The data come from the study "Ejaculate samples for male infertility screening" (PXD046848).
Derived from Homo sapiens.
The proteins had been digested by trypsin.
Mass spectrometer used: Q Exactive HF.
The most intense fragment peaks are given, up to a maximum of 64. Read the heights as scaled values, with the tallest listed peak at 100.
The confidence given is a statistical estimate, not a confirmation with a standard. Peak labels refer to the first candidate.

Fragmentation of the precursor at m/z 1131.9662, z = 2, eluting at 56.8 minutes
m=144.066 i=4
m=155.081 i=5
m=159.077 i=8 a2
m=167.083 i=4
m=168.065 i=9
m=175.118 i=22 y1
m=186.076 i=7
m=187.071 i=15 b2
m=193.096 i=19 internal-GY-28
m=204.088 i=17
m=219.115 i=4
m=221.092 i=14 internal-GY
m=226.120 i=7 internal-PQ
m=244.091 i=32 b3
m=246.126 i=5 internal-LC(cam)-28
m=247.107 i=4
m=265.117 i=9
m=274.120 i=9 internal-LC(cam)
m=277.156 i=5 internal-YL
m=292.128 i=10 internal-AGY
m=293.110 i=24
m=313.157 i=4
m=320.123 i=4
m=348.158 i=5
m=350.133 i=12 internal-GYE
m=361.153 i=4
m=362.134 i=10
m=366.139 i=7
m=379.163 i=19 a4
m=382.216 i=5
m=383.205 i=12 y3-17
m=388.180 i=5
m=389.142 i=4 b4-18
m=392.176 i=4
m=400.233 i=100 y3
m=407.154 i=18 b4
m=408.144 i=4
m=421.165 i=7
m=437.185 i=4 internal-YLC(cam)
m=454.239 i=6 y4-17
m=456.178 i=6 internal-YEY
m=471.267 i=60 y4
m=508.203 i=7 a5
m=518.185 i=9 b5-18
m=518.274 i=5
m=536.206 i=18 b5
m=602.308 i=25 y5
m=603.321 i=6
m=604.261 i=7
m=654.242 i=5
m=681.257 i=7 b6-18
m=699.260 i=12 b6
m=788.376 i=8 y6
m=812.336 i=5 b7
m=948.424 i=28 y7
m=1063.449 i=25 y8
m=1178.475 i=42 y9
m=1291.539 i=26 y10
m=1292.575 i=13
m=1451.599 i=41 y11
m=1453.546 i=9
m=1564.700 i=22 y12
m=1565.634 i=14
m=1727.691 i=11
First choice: DAGYEYLC(cam)IDDC(cam)WMAPQR, probability 0.99
Modified residues: carbamidomethylation on C8 and carbamidomethylation on C12
Formula: C97H139N25O32S3
Calculated mass: 2261.9180 Da
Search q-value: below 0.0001
Source protein: Alpha-galactosidase A (GLA, P06280)
Precursor neutral mass: 2261.918 Da